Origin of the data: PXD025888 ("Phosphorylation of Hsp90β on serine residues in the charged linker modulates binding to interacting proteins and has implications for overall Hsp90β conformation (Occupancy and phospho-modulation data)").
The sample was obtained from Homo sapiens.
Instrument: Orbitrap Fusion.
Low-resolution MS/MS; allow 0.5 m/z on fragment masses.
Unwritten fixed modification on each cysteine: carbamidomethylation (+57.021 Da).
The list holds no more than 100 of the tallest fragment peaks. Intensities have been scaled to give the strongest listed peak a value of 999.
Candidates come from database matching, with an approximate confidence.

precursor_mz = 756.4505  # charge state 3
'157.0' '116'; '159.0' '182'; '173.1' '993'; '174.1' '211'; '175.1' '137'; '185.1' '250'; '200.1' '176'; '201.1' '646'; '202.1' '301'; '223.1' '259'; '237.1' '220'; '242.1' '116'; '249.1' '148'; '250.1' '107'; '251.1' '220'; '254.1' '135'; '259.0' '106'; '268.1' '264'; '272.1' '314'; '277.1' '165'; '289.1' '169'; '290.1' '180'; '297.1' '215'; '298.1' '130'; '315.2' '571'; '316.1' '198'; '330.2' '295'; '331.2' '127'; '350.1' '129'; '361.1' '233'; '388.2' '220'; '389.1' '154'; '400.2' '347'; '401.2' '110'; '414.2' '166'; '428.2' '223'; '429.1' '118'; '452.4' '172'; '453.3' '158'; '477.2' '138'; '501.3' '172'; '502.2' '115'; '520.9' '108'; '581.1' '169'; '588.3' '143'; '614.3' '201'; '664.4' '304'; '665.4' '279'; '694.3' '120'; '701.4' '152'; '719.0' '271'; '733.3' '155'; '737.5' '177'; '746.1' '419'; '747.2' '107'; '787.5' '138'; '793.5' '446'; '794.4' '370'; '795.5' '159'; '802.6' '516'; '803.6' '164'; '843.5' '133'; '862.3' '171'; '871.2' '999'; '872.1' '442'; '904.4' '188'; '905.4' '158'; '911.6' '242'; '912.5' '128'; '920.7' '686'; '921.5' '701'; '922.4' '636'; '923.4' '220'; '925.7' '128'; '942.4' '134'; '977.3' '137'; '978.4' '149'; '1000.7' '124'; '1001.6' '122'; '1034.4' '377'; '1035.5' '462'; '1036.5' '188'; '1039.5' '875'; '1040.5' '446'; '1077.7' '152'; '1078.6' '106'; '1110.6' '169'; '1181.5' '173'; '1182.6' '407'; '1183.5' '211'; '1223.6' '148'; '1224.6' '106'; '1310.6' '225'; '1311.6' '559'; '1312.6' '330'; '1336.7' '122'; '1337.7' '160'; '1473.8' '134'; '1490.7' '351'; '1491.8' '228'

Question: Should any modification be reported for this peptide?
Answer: Modified: yes (a heavy SILAC label on R12 and a heavy SILAC label on K20).

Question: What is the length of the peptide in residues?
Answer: 20 amino acid residues.

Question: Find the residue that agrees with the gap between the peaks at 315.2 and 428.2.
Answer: Observed 113.0, residue mass 113.1, matched to leucine or isoleucine (L/I).

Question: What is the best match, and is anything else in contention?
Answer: ISNIVHISNLVR[+10.0083]PFTLGQLK[+8.0142]
P(correct): 99%

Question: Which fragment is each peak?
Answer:
a2 173.1
b2 201.1
y2-NH3 251.1
y2 268.1
b3-H2O 297.1
b3 315.2
b4 428.2
y16^3 614.3
b6 664.4
y13^2 746.1
y14^2 802.6
y15^2 871.2
y8 911.6
y8 13C 912.5
y16^2 920.7
y17^2 977.3
b9 978.4
b18^2 1000.7
y18^2 1034.4
y9 or y19^2 1077.7
y13 1490.7
y13 13C 1491.8

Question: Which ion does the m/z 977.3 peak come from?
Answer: m/z 977.3 corresponds to y17^2, i.e. the last 17 residues (IVHISNLVRPFTLGQLK), charge 2+.

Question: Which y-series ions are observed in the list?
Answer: y2, y8, y13, y14, y15, y16, y17 and y18.

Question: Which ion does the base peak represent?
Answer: The ion y15^2 accounts for m/z 871.2: the last 15 residues (HISNLVRPFTLGQLK), charge 2+.